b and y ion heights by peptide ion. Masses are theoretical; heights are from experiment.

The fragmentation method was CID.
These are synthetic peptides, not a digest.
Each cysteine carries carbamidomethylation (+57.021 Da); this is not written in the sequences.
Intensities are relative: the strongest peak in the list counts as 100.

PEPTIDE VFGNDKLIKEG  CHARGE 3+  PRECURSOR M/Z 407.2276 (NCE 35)
247.14 : 7 "b2"
344.22 : 1 "y6++"
387.71 : 1 "b7++"
446.26 : 1 "y4"
458.76 : 1 "y8++"
487.27 : 100 "y9++"
559.34 : 1 "y5"
560.80 : 47 "y10++"

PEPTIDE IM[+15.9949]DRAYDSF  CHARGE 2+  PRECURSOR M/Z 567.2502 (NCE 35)
166.09 : 9 "y1"
253.12 : 28 "y2"
261.13 : 6 "b2"
368.15 : 9 "y3"
376.15 : 3 "b3"
383.68 : 6 "b6++"
437.19 : 2 "y7++"
441.19 : 28 "b7++"
484.71 : 100 "b8++"
510.71 : 1 "y8++"
531.21 : 6 "y4"
532.25 : 8 "b4"
602.25 : 2 "y5"
603.29 : 15 "b5"
758.35 : 4 "y6"
766.36 : 44 "b6"
873.37 : 22 "y7"
881.38 : 58 "b7"
968.41 : 40 "b8"
1020.41 : 6 "y8"

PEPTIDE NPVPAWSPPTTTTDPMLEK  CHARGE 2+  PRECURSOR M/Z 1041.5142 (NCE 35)
311.17 : 5 "b3"
389.24 : 1 "y3"
479.26 : 2 "b5"
617.33 : 28 "y5"
665.34 : 15 "b6"
665.83 : 3 "y12++"
732.36 : 2 "y6"
752.37 : 13 "b7"
802.39 : 2 "y14++"
833.41 : 2 "y7"
886.43 : 100 "y16++"
934.46 : 4 "y8"
935.97 : 34 "y17++"
984.49 : 7 "y18++"
1136.55 : 2 "y10"
1148.57 : 1 "b11"
1233.60 : 7 "y11"
1249.62 : 1 "b12"
1330.66 : 87 "y12"
1350.67 : 1 "b13"
1417.69 : 43 "y13"
1465.70 : 21 "b14"
1603.77 : 8 "y14"
1674.80 : 3 "y15"
1771.86 : 66 "y16"

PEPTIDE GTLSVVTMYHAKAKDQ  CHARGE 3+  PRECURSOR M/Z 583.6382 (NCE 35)
359.19 : 3 "b4"
399.22 : 3 "y7++"
458.26 : 5 "b5"
461.24 : 1 "y4"
480.75 : 6 "y8++"
546.27 : 7 "y9++"
557.33 : 9 "b6"
596.79 : 17 "y10++"
646.33 : 100 "y11++"
660.37 : 1 "y6"
695.86 : 36 "y12++"
739.38 : 70 "y13++"
795.92 : 22 "y14++"
797.43 : 9 "y7"
801.92 : 6 "b15++"

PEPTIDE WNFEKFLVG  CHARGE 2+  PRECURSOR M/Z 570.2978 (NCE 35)
175.11 : 8 "y2"
301.13 : 21 "b2"
420.24 : 3 "y7++"
426.71 : 3 "b6++"
435.26 : 3 "y4"
448.20 : 14 "b3"
477.26 : 3 "y8++"
483.25 : 16 "b7++"
532.78 : 100 "b8++"
563.36 : 7 "y5"
577.24 : 18 "b4"
692.40 : 22 "y6"
705.34 : 8 "b5"
839.47 : 50 "y7"
852.40 : 4 "b6"
953.51 : 7 "y8"
965.49 : 60 "b7"

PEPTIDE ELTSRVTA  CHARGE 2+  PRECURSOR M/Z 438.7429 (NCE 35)
191.10 : 30 "y2"
243.13 : 9 "b2"
290.17 : 7 "y3"
317.68 : 18 "y6++"
343.70 : 7 "b6++"
344.18 : 3 "b3"
374.22 : 4 "y7++"
394.22 : 62 "b7++"
431.21 : 4 "b4"
446.27 : 5 "y4"
533.30 : 22 "y5"
587.31 : 3 "b5"
634.35 : 22 "y6"
686.38 : 7 "b6"
747.44 : 100 "y7"
787.43 : 11 "b7"

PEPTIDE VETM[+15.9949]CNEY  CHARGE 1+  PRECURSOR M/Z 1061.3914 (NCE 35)
477.20 : 5 "b4"
585.20 : 20 "y4"
637.23 : 10 "b5"
732.23 : 16 "y5"
751.27 : 21 "b6"
833.28 : 62 "y6"
880.32 : 100 "b7"
962.32 : 7 "y7"

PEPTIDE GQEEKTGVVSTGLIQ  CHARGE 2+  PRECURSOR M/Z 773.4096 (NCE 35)
260.16 : 17 "y2"
315.13 : 3 "b3"
373.24 : 3 "y3"
415.21 : 4 "b8++"
430.27 : 7 "y4"
444.17 : 12 "b4"
531.31 : 14 "y5"
551.83 : 2 "y11++"
558.78 : 2 "b11++"
572.27 : 16 "b5"
587.29 : 9 "b12++"
616.35 : 5 "y12++"
618.35 : 72 "y6"
643.83 : 33 "b13++"
673.32 : 26 "b6"
680.87 : 12 "y13++"
700.38 : 95 "b14++"
717.41 : 50 "y7"
730.34 : 14 "b7"
744.90 : 21 "y14++"
816.48 : 13 "y8"
829.41 : 59 "b8"
873.50 : 9 "y9"
928.47 : 100 "b9"
974.55 : 13 "y10"
1015.51 : 25 "b10"
1102.65 : 9 "y11"
1116.55 : 18 "b11"
1173.57 : 6 "b12"
1231.69 : 7 "y12"
1286.66 : 37 "b13"
1360.73 : 3 "y13"
1399.74 : 40 "b14"

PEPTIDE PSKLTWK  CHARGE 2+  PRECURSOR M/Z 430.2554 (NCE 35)
147.11 : 18 "y1"
185.09 : 26 "b2"
213.64 : 2 "b4++"
313.19 : 23 "b3"
333.19 : 20 "y2"
338.21 : 14 "y5++"
357.20 : 8 "b6++"
381.73 : 21 "y6++"
426.27 : 2 "b4"
434.24 : 7 "y3"
527.32 : 12 "b5"
547.32 : 60 "y4"
675.42 : 79 "y5"
713.40 : 51 "b6"
762.45 : 100 "y6"

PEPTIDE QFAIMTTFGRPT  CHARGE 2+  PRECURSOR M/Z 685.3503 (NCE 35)
217.12 : 28 "y2"
276.13 : 10 "b2"
339.68 : 1 "y6++"
347.17 : 20 "b3"
373.22 : 12 "y3"
430.24 : 44 "y4"
455.73 : 1 "y8++"
460.26 : 14 "b4"
512.27 : 4 "y9++"
547.79 : 4 "y10++"
577.31 : 88 "y5"
591.30 : 13 "b5"
621.32 : 7 "y11++"
625.82 : 44 "b11++"
678.36 : 27 "y6"
692.34 : 2 "b6"
779.40 : 68 "y7"
793.39 : 9 "b7"
910.45 : 100 "y8"
940.46 : 11 "b8"
997.48 : 7 "b9"
1023.53 : 26 "y9"
1094.57 : 27 "y10"
1153.58 : 92 "b10"
1250.64 : 1 "b11"

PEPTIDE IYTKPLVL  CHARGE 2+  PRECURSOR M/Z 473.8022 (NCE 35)
231.17 : 3 "y2"
277.15 : 37 "b2"
344.25 : 1 "y3"
378.20 : 5 "b3"
408.25 : 16 "b7++"
417.26 : 4 "y7++"
441.31 : 5 "y4"
506.30 : 1 "b4"
569.40 : 5 "y5"
670.45 : 100 "y6"
716.43 : 4 "b6"
815.50 : 34 "b7"
833.51 : 8 "y7"

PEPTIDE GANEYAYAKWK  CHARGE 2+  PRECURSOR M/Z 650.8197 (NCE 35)
243.11 : 5 "b3"
333.19 : 35 "y2"
372.15 : 13 "b4"
461.29 : 21 "y3"
465.25 : 2 "y7++"
529.77 : 4 "y8++"
532.32 : 34 "y4"
535.21 : 13 "b5"
577.77 : 14 "b10++"
586.79 : 92 "y9++"
606.25 : 11 "b6"
622.31 : 12 "y10++"
695.39 : 59 "y5"
766.42 : 95 "y6"
769.32 : 9 "b7"
840.35 : 16 "b8"
929.49 : 100 "y7"
968.45 : 7 "b9"
1058.53 : 22 "y8"
1154.53 : 23 "b10"
1172.57 : 11 "y9"